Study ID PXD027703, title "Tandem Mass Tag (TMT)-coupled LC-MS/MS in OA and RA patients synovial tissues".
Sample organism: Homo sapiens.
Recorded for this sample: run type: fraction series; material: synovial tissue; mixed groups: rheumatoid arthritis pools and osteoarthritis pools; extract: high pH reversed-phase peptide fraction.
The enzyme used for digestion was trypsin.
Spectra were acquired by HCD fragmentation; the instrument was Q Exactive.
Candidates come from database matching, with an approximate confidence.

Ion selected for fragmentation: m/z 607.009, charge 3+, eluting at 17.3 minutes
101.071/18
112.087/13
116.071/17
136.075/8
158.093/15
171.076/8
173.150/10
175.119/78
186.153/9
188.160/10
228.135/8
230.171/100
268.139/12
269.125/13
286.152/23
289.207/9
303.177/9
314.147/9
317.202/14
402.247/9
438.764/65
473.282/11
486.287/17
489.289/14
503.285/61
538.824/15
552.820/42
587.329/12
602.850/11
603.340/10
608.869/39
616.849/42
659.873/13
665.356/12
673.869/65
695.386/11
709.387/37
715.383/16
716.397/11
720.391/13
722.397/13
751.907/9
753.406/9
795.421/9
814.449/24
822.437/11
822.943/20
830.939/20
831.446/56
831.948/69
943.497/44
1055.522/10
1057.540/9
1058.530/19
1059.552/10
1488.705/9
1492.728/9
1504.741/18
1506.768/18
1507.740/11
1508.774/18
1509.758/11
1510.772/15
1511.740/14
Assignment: [TMT6plex]-SSK[TMT6plex]DEVQNAVQR, probability 99%
Calculated monoisotopic mass: 1818.0001 Da
Explained intensity: 58%
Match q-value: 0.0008
Source protein: Collagen alpha-3(VI) chain (COL6A3, P12111)
Protein's organism: Homo sapiens
Precursor neutral mass: 1818.005 Da
Order not fixed by the main ion series: S2-K3
Labelled peaks:
101.071/18 (immonium Q)
112.087/13 (immonium R-NH3)
116.071/17 (?)
136.075/8 (?)
158.093/15 (y1-NH3)
171.076/8 (?)
173.150/10 (?)
175.119/78 (y1)
186.153/9 (?)
188.160/10 (?)
228.135/8 (int(VQ))
230.171/100 (intact tag)
268.139/12 (?)
269.125/13 (?)
286.152/23 (y2-NH3)
289.207/9 (a1)
303.177/9 (y2)
314.147/9 (int(QNA))
317.202/14 (b1)
402.247/9 (y3)
438.764/65 (b4 2+)
473.282/11 (y4)
486.287/17 (?)
489.289/14 (?)
503.285/61 (b5 2+)
538.824/15 (?)
552.820/42 (b6 2+)
587.329/12 (y5)
602.850/11 (?)
603.340/10 (?)
608.869/39 (?)
616.849/42 (b7 2+)
659.873/13 (?)
665.356/12 (b8-NH3 2+)
673.869/65 (b8 2+)
695.386/11 (?)
709.387/37 (b9 2+)
715.383/16 (y6)
716.397/11 (?)
720.391/13 (?)
722.397/13 (?)
751.907/9 (y11 2+)
753.406/9 (?)
795.421/9 (?)
814.449/24 (y7)
822.437/11 (?)
822.943/20 (b11 2+)
830.939/20 (?)
831.446/56 (?)
831.948/69 (?)
943.497/44 (y8)
1055.522/10 (?)
1057.540/9 (?)
1058.530/19 (y9)
1059.552/10 (?)
1488.705/9 (?)
1492.728/9 (?)
1504.741/18 (?)
1506.768/18 (?)
1507.740/11 (?)
1508.774/18 (?)
1509.758/11 (?)
1510.772/15 (?)
1511.740/14 (?)